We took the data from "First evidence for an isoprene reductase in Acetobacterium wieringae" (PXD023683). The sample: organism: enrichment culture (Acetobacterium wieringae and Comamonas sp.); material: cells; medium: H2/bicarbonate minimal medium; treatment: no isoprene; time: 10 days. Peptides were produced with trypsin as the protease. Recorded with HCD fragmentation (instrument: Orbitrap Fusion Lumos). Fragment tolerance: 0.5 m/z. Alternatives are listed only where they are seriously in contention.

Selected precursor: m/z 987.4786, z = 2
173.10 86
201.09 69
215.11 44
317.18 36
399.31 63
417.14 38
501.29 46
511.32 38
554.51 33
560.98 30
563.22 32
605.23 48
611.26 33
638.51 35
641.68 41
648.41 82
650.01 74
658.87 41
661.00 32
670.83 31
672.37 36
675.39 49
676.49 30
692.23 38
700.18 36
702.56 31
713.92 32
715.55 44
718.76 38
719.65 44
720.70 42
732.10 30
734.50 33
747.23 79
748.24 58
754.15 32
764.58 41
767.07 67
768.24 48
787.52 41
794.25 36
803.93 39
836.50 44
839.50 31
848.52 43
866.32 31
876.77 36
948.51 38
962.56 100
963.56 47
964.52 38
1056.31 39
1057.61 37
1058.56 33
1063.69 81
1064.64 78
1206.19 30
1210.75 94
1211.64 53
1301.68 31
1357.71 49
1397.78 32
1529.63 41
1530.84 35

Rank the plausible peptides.
1. SIEDGDFFTNEAFLAGIK [very strong]

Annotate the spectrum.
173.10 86 a2
201.09 69 b2
215.11 44 ?
317.18 36 y3
399.31 63 ?
417.14 38 ?
501.29 46 y5
511.32 38 ?
554.51 33 ?
560.98 30 ?
563.22 32 ?
605.23 48 ?
611.26 33 ?
638.51 35 ?
641.68 41 ?
648.41 82 y6
650.01 74 ?
658.87 41 ?
661.00 32 ?
670.83 31 ?
672.37 36 ?
675.39 49 ?
676.49 30 ?
692.23 38 ?
700.18 36 ?
702.56 31 ?
713.92 32 ?
715.55 44 ?
718.76 38 ?
719.65 44 y7
720.70 42 ?
732.10 30 ?
734.50 33 ?
747.23 79 ?
748.24 58 ?
754.15 32 ?
764.58 41 ?
767.07 67 ?
768.24 48 ?
787.52 41 ?
794.25 36 ?
803.93 39 ?
836.50 44 ?
839.50 31 ?
848.52 43 y8
866.32 31 ?
876.77 36 ?
948.51 38 ?
962.56 100 y9
963.56 47 y9 isotope
964.52 38 ?
1056.31 39 ?
1057.61 37 ?
1058.56 33 ?
1063.69 81 y10
1064.64 78 ?
1206.19 30 ?
1210.75 94 y11
1211.64 53 y11 isotope
1301.68 31 ?
1357.71 49 y12
1397.78 32 ?
1529.63 41 y14
1530.84 35 ?

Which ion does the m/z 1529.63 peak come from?
The ion at m/z 1529.63 is y14, corresponding to the last 14 residues (GDFFTNEAFLAGIK), charge 1+.

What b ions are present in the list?
b2.